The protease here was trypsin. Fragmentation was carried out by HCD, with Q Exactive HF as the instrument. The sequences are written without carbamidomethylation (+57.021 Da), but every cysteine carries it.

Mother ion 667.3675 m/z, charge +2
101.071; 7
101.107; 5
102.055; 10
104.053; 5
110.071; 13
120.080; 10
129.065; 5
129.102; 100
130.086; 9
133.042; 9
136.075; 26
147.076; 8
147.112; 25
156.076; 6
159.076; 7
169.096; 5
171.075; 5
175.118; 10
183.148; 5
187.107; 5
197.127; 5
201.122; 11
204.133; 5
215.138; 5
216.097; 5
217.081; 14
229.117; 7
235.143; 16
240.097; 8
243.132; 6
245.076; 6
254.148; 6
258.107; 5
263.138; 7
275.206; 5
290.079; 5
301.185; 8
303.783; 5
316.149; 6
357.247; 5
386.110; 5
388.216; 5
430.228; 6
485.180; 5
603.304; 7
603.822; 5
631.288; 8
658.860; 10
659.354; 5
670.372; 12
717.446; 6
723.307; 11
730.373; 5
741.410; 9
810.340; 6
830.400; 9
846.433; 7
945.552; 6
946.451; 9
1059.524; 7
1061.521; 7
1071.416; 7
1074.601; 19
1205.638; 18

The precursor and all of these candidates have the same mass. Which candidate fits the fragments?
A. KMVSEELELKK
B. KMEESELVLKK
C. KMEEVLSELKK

Chosen: C (KMEEVLSELKK).

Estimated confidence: 90%
Interpreted peaks:
y1 147.112
y2 275.206
y6 717.446
y8 945.552
y9 1074.601
y10 1205.638
b6 730.373
b8 946.451
b9 1059.524
y1-H2O 129.102
y1-NH3 130.086
a1 101.107
p-NH3++ 658.860
E immonium 102.055
M immonium 104.053